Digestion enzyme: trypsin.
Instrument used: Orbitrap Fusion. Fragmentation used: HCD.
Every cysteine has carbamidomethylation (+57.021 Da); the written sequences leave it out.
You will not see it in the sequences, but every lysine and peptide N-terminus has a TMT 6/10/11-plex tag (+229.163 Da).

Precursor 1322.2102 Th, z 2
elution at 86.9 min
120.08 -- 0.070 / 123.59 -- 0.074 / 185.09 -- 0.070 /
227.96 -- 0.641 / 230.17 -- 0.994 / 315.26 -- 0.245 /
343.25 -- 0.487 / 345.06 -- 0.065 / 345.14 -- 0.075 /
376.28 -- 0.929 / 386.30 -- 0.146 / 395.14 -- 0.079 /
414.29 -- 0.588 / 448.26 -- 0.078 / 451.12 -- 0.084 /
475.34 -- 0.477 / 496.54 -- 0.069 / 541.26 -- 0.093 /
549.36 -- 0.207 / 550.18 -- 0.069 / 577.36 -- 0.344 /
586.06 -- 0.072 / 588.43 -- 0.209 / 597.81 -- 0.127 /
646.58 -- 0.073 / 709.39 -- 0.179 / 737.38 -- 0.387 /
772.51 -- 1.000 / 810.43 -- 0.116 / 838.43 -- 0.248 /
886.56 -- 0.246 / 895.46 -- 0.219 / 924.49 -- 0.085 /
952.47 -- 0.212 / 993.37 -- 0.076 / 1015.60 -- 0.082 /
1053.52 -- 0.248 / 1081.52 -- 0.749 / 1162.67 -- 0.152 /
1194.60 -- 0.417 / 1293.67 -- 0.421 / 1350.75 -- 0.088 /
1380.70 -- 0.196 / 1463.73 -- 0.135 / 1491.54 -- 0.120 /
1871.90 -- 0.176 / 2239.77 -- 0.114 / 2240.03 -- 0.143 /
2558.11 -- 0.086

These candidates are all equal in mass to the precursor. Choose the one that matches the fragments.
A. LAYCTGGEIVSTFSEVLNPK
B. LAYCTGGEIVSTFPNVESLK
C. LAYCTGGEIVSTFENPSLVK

Final answer: C, LAYCTGGEIVSTFENPSLVK. How many b and y ions match? 15 for A, 15 for B and 20 for C.

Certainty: 99%
Assigned peaks:
376.28: y_1
475.34: y_2
588.43: y_3
772.51: y_5
886.56: y_6
1015.60: y_7
1162.67: y_8
1350.75: y_10
343.25: b_1
414.29: b_2
577.36: b_3
737.38: b_4
838.43: b_5
895.46: b_6
952.47: b_7
1081.52: b_8
1194.60: b_9
1293.67: b_10
1380.70: b_11
1871.90: b_15
1463.73: b_12-H2O
315.26: a_1
386.30: a_2
549.36: a_3
709.39: a_4
810.43: a_5
924.49: a_7
1053.52: a_8
185.09: int(PS)
345.14: int(TGGE)
395.14: int(AYC)
120.08: imm. F
230.17: whole tag